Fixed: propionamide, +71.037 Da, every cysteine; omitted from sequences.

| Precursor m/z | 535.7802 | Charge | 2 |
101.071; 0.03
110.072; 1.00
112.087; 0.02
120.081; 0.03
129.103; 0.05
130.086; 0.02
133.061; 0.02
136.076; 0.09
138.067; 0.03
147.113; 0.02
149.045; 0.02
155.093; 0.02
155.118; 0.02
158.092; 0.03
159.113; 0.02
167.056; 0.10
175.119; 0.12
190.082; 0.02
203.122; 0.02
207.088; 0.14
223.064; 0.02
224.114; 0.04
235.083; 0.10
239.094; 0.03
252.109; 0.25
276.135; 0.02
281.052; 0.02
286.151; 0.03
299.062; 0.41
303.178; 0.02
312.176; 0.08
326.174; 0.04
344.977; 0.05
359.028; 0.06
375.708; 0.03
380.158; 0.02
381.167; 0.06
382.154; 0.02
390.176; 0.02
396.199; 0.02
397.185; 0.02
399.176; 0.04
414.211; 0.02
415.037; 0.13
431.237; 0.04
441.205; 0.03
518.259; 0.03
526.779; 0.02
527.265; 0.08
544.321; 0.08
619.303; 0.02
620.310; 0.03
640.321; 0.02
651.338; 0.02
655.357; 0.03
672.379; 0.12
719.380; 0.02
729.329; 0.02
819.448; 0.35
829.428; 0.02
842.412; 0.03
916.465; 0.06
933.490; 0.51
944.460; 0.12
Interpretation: HNFQLQQR (secure, 99%)
Elemental formula: C46H71N17O13; Calculated monoisotopic mass: 1069.5417 Da; Error: +3.8 ppm; Residues whose order the peaks leave open: none
Labelled peaks:
101.071; 0.03 <imm(Q)>
110.072; 1.00 <imm(H)>
112.087; 0.02 <imm(R-NH3)>
120.081; 0.03 <imm(F)>
129.103; 0.05 <?>
130.086; 0.02 <?>
133.061; 0.02 <?>
136.076; 0.09 <?>
138.067; 0.03 <?>
147.113; 0.02 <?>
149.045; 0.02 <?>
155.093; 0.02 <?>
155.118; 0.02 <?>
158.092; 0.03 <y1-NH3>
159.113; 0.02 <?>
167.056; 0.10 <?>
175.119; 0.12 <y1>
190.082; 0.02 <?>
203.122; 0.02 <?>
207.088; 0.14 <?>
223.064; 0.02 <?>
224.114; 0.04 <a2>
235.083; 0.10 <b2-NH3>
239.094; 0.03 <?>
252.109; 0.25 <b2>
276.135; 0.02 <FQ internal>
281.052; 0.02 <?>
286.151; 0.03 <y2-NH3>
299.062; 0.41 <?>
303.178; 0.02 <y2>
312.176; 0.08 <?>
326.174; 0.04 <?>
344.977; 0.05 <?>
359.028; 0.06 <?>
375.708; 0.03 <?>
380.158; 0.02 <?>
381.167; 0.06 <b3-H2O>
382.154; 0.02 <b3-NH3>
390.176; 0.02 <NFQ internal>
396.199; 0.02 <?>
397.185; 0.02 <?>
399.176; 0.04 <b3>
414.211; 0.02 <y3-NH3>
415.037; 0.13 <?>
431.237; 0.04 <y3>
441.205; 0.03 <?>
518.259; 0.03 <?>
526.779; 0.02 <p-H2O 2+>
527.265; 0.08 <p-NH3 2+>
544.321; 0.08 <y4>
619.303; 0.02 <?>
620.310; 0.03 <?>
640.321; 0.02 <b5>
651.338; 0.02 <?>
655.357; 0.03 <y5-NH3>
672.379; 0.12 <y5>
719.380; 0.02 <?>
729.329; 0.02 <?>
819.448; 0.35 <y6>
829.428; 0.02 <?>
842.412; 0.03 <?>
916.465; 0.06 <y7-NH3>
933.490; 0.51 <y7>
944.460; 0.12 <?>

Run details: Peptides were generated by digestion with trypsin. These spectra were measured on Q Exactive.